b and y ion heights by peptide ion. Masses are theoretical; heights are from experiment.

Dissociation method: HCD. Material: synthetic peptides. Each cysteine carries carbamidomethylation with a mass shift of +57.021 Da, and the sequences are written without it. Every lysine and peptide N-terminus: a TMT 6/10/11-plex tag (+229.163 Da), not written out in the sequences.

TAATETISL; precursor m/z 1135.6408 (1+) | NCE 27
331.218 11 b1
402.255 18 b2
473.292 33 b3
574.340 25 b4
703.382 56 b5
804.430 81 b6
917.514 100 b7
1004.546 47 b8

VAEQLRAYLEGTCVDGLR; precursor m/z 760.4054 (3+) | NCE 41
175.119 48 y1
329.239 15 b1
345.224 100 y3
400.276 13 b2
460.251 3 y4
463.785 7 b6^2
529.318 19 b3
559.320 3 y5
637.377 5 b9^2
657.377 22 b4
701.898 12 b10^2
730.409 11 b11^2
770.461 7 b5
780.933 5 b12^2
860.948 6 b13^2
877.420 16 y8
967.996 6 b15^2
1006.462 7 y9
1119.546 5 y10
1282.610 4 y11

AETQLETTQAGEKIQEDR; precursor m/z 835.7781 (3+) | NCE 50
175.119 94 y1
274.127 3 y4^2
290.146 33 y2
301.207 66 b1
419.188 7 y3
430.250 100 b2
509.298 1 y6^2
531.298 66 b3
547.247 7 y4
659.356 98 b4
772.440 22 b5
901.483 13 b6
1002.531 2 b7
1017.589 1 y6
1203.653 1 y8
1274.690 1 y9

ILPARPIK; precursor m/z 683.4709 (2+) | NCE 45
343.254 100 b1
376.276 60 y1
390.768 2 b5^2
455.805 3 y6^2
456.338 68 b2
489.360 5 y2
512.347 3 y7^2
586.413 63 y3
624.428 11 b4
780.529 9 b5
910.604 21 y6
1023.688 13 y7

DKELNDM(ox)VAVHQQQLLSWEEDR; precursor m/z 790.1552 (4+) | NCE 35
175.119 60 y1
290.146 25 y2
345.197 19 b1
416.252 18 b3^2
419.188 16 y3
472.794 14 b4^2
529.816 14 b5^2
548.231 13 y4
576.311 12 b11^3
587.329 88 b6^2
618.998 18 b12^3
660.847 55 b7^2
661.684 21 b13^3
704.370 36 b14^3
710.381 49 b8^2
742.065 9 b15^3
745.900 100 b9^2
784.876 13 y12^2
795.434 61 b10^2
821.342 91 y6
863.964 10 b11^2
934.427 72 y7
1047.510 56 y8
1175.569 49 y9
1303.628 47 y10
1431.686 23 y11

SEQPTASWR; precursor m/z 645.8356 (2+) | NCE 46
175.119 83 y1
317.202 38 b1
361.198 15 y2
446.245 78 b2
448.230 10 y3
519.267 11 y4
574.303 100 b3
620.315 4 y5
671.356 7 b4
717.368 19 y6
772.404 16 b5
843.441 8 b6
845.426 9 y7
930.473 3 b7
974.469 3 y8